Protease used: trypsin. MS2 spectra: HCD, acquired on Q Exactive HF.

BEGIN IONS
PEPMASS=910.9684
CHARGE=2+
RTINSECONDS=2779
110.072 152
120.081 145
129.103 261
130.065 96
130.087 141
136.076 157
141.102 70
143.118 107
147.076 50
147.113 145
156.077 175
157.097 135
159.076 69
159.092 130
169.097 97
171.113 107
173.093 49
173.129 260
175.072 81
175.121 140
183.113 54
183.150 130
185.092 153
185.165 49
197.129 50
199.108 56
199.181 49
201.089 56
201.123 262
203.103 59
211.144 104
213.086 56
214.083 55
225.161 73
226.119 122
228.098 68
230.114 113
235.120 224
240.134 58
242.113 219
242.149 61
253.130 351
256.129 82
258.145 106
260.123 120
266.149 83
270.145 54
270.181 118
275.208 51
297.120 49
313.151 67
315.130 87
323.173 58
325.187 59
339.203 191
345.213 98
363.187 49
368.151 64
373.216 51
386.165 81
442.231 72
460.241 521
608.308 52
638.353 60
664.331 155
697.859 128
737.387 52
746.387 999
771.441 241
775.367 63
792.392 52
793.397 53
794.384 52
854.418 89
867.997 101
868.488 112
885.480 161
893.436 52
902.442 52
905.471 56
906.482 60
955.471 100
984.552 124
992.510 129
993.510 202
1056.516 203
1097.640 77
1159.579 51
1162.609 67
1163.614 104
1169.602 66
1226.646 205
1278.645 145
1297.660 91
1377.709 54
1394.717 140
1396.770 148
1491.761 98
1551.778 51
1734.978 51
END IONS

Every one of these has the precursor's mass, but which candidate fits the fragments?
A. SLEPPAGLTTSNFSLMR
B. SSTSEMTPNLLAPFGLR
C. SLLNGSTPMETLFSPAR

Selected: A, SLEPPAGLTTSNFSLMR.

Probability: 99%
Labelled peaks: 120.08 = immonium F | 173.13 = a2 | 175.12 = y1 | 183.11 = b2-H2O | 201.12 = b2 | 226.12 = int(PAG) | 242.15 = int(AGL) | 266.15 = int(PPA) | 323.17 = int(PPAG) | 339.20 = int(PAGL) | 697.86 = y13²⁺ | 737.39 = y14-H2O²⁺ | 746.39 = y14²⁺ | 854.42 = y7 | 902.44 = precursor-NH3²⁺ | 955.47 = y8 | 1056.52 = y9 | 1169.60 = y10 | 1297.66 = y12 | 1394.72 = y13 | 1491.76 = y14
Probably co-isolated: GVISSVDGISLQGFPSEK (2+, m/z 910.47): 147.11 = y1 | 157.10 = b2 | 270.18 = b3 | 363.19 = y3 | 460.24 = y4 | 664.33 = y6 | 792.39 = y7 | 905.47 = y8 | 992.51 = y9 | 1162.61 = y11